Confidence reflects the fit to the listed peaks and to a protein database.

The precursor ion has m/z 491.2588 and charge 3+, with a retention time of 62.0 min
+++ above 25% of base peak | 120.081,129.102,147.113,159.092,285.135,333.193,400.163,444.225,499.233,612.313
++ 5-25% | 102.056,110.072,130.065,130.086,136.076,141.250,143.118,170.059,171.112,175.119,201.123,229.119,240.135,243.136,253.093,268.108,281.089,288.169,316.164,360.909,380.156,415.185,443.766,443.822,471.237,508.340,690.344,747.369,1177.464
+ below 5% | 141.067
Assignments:
  147.113 y1
  333.193 y2
  690.344 y5
  747.369 y6
  285.135 b2
  400.163 b3
  499.233 b4
  612.313 b5
  129.102 y1-H2O
  130.086 y1-NH3
  316.164 y2-NH3
  444.225 y3-H2O
  471.237 a4
  143.118 int LG-CO
  171.112 int LG
  201.123 int DI-CO
  229.119 int DI
  243.136 int IE
  253.093 int HD
  415.185 int GDIE
  102.056 immonium E
  110.072 immonium H
  120.081 immonium F
  159.092 immonium W
Suggested sequence: FHDVLLGDIEWK
Confidence in the match: 99%
Other possibilities: none found
Mods: none
Chemical formula: C70H102N16O19
Calculated monoisotopic mass: 1470.7507 Da
Precursor mass error: +2.6 ppm
Bond coverage: 8 of 11
Neutral mass: 1470.755 Da
Residues whose order the peaks leave open: F1-H2, D8-E10

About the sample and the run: Conditions of this sample: material: cell pellet. Digest: trypsin. Data were collected on Q Exactive.